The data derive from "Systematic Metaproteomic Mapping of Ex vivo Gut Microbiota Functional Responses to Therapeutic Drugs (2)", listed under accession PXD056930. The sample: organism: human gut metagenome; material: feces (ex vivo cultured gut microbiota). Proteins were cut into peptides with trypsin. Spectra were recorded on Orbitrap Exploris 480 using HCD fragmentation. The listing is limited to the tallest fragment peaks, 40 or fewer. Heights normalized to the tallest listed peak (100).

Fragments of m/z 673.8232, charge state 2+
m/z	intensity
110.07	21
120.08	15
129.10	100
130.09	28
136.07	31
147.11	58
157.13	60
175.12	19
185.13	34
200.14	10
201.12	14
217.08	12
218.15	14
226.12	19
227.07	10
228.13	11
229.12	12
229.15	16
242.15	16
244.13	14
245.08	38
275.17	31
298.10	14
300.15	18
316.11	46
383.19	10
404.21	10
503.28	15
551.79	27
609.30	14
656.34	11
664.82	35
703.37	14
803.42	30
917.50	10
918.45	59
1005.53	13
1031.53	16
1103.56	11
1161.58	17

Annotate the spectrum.
129.10 [y1-H2O], 130.09 [y1-NH3], 147.11 [y1], 157.13 [internal AL-CO], 185.13 [internal AL], 200.14 [y2-H2O], 201.12 [y2-NH3], 217.08 [a2], 218.15 [y2], 227.07 [b2-H2O], 229.12 [internal LD], 244.13 [internal DK], 245.08 [b2], 275.17 [y3], 298.10 [b3-H2O], 300.15 [internal DAL], 316.11 [b3], 404.21 [y4], 503.28 [y5], 551.79 [y11 2+], 609.30 [y12 2+], 664.82 [prec-H2O 2+], 803.42 [y8], 918.45 [y9], 1031.53 [y10]

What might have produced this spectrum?
EDALDKGDVEGAK
Est. probability: 0.99
Next best: none close

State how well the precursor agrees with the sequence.
The error is -3.2 ppm, given a calculated m/z of 673.8253.